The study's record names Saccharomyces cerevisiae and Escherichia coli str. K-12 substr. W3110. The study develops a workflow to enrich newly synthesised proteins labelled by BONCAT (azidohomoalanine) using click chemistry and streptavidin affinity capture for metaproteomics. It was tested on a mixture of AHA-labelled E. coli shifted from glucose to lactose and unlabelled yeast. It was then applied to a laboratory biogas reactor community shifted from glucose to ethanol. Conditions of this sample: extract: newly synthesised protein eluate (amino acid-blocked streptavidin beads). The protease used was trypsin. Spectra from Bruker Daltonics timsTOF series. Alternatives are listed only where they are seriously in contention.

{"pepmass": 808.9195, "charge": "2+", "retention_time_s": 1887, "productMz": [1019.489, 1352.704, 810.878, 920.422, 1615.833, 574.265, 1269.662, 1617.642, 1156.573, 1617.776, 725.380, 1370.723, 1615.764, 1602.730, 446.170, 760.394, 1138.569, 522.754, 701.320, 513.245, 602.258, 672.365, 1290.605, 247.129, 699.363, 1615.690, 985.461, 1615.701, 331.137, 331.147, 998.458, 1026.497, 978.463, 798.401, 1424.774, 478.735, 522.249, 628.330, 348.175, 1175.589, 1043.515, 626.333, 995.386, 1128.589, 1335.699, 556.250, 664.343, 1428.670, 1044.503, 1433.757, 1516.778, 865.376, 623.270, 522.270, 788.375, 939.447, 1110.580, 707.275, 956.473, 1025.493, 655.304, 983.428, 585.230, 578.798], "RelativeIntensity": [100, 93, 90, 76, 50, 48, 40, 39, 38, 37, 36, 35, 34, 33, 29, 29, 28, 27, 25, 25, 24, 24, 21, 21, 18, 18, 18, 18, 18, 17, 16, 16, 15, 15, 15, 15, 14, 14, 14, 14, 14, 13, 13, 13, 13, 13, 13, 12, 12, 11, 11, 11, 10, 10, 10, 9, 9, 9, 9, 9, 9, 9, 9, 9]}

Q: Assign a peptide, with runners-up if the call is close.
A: VGDKVEAEQSLITVE
How sure: very strong, 99%

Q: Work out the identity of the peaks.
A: b13-H2O at 1352.704, b12 at 1269.662, b11 at 1156.573, b13 at 1370.723, b11-H2O at 1138.569, b10-H2O(2+) at 513.245, y2 at 247.129, b7 at 699.363, b9(2+) at 478.735, b10(2+) at 522.249, b6 at 628.330, y3 at 348.175, b10 at 1043.515, b12-H2O(2+) at 626.333, a11 at 1128.589, b9-NH3 at 939.447, b9 at 956.473, b10-H2O at 1025.493, b11(2+) at 578.798

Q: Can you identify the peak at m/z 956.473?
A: m/z 956.473 is assigned as b9, that is, the first 9 residues (VGDKVEAEQ), charge 1+.

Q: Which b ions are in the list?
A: b6, b7, b9, b10, b11, b12 and b13.

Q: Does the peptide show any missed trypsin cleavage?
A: 1 altogether: after K4.

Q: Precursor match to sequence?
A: m/z calculated: 808.9225. Resulting error: -3.7 ppm.